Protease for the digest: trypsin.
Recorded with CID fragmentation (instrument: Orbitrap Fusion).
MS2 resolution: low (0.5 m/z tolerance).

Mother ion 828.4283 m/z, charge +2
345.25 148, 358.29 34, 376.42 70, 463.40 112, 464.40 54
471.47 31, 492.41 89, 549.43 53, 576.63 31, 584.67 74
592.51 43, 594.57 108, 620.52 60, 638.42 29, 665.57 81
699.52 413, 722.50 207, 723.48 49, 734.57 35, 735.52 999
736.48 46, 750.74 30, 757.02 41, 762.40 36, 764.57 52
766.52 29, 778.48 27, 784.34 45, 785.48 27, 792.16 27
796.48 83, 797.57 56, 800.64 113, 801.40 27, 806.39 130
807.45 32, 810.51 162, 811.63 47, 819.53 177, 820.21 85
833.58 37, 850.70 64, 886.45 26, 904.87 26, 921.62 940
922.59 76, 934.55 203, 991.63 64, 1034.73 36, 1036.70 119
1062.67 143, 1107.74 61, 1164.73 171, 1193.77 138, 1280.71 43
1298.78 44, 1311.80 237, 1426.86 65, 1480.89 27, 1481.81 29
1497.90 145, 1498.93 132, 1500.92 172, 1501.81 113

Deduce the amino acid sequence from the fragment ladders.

Since the precursor at m/z 828.4283 has charge 2+, its neutral mass is 1654.842 Da.

y series, reading in from the C-terminus, initial value water plus a proton (19.018):
y1 376.42: +357.40 = K(+229.16)
y2 463.40: +86.98 = S
y3 594.57: +131.17 = M
y4 665.57: +71.00 = A
y5 722.50: +56.93 = G
y6 850.70: +128.20 = Q
y7 921.62: +70.92 = A
y8 1036.70: +115.08 = D
y9 1107.74: +71.04 = A
y10 1164.73: +56.99 = G
y11 1311.80: +147.07 = F
The gap from the last y ion to the whole peptide (MH+) is 344.05, which corresponds to D with the terminal +229.16

Series: b; read from: N-terminus; start: a proton (1.007):
b1 345.25: +344.24 = D with the terminal +229.16
b2 492.41: +147.16 = F
b3 549.43: +57.02 = G
b4 620.52: +71.09 = A
b5 735.52: +115.00 = D
b6 806.39: +70.87 = A
b7 934.55: +128.16 = Q
b8 991.63: +57.08 = G
b9 1062.67: +71.04 = A
b10 1193.77: +131.10 = M
b11 1280.71: +86.94 = S
(MH+ - H2O) less the final b ion: 357.13 = K(+229.16)

The matched peptide is (+229.16)-DFGADAQGAMSK(+229.16), calculated mass 1654.839 Da.

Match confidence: 0.99
Peaks accounted for:
y1	376.42
y2	463.40
y3	594.57
y4	665.57
y5	722.50
y6	850.70
y7	921.62
y8	1036.70
y9	1107.74
y10	1164.73
y11	1311.80
b1	345.25
b2	492.41
b3	549.43
b4	620.52
b5	735.52
b6	806.39
b7	934.55
b8	991.63
b9	1062.67
b10	1193.77
b11	1280.71
y6-NH3	833.58
a4	592.51
a6	778.48
a9	1034.73
p-H2O++	819.53
y5 iso1	723.48
b5 iso1	736.48
b6 iso1	807.45
y7 iso1	922.59